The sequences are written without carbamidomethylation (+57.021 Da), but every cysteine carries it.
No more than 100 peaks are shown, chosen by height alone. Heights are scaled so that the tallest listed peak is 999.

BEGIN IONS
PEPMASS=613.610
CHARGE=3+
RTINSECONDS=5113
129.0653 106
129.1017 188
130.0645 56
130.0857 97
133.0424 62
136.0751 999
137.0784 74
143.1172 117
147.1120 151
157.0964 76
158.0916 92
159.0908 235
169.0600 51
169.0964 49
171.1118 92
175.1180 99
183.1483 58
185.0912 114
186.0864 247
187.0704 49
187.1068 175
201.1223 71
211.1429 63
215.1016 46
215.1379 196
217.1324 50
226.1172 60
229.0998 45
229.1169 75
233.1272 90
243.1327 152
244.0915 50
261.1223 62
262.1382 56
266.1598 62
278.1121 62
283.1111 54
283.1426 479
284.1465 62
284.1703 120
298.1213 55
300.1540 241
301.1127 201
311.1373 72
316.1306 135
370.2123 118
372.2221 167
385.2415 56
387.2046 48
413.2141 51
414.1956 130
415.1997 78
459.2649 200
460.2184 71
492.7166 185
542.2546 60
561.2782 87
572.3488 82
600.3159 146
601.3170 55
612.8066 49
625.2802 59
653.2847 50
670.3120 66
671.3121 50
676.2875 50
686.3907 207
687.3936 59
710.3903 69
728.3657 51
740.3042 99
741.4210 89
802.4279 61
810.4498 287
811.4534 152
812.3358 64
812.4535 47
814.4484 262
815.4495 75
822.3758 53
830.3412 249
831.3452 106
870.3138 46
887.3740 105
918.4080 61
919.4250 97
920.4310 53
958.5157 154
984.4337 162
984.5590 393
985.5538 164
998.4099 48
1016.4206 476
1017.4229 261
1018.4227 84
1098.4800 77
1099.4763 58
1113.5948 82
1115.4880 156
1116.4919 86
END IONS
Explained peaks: 129.1017 = y1-H2O; 130.0857 = y1-NH3; 133.0424 = Imm-C(cam); 136.0751 = Imm-Y; 137.0784 = Imm-Y iso1; 147.1120 = y1; 159.0908 = Imm-W; 266.1598 = y2-H2O; 283.1426 = a2; 284.1465 = a2 iso1; 284.1703 = y2; 301.1127 = int(NAD); 311.1373 = b2; 413.2141 = y3; 414.1956 = int(NADL); 415.1997 = int(NADL) iso1; 542.2546 = y4; 653.2847 = y5-NH3; 670.3120 = y5; 671.3121 = y5 iso1; 812.3358 = y6-H2O; 830.3412 = y6; 831.3452 = y6 iso1; 998.4099 = y7-H2O; 1016.4206 = y7; 1017.4229 = y7 iso1; 1018.4227 = y7 iso2; 1115.4880 = y8; 1116.4919 = y8 iso1
Top hit: FYNADLVWCQEEHK
How sure: 99%
Other contenders: none found
Mods: only the fixed ones
Bonds covered: 9 of 13
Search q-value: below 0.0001
Source protein: 2-oxoglutarate dehydrogenase complex component E1 (OGDH, A0A671TLQ0)
Residues: 979-992
Species: Sparus aurata
Measured neutral mass: 1837.808 Da
Likely also present: IEGLQNLGNLR/2 at m/z 613.85, with 175.1180 = y1; 243.1327 = b2; 300.1540 = b3; 459.2649 = y4; 572.3488 = y5; 686.3907 = y6; 814.4484 = y7; 984.5590 = y9; 1113.5948 = y10

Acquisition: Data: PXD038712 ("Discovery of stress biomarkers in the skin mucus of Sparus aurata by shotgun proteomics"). Sample from Sparus aurata. Recorded for this sample: material: skin mucus; treatment: hypoxia. Enzyme used for proteolysis: trypsin. Note that the instrument was Q Exactive.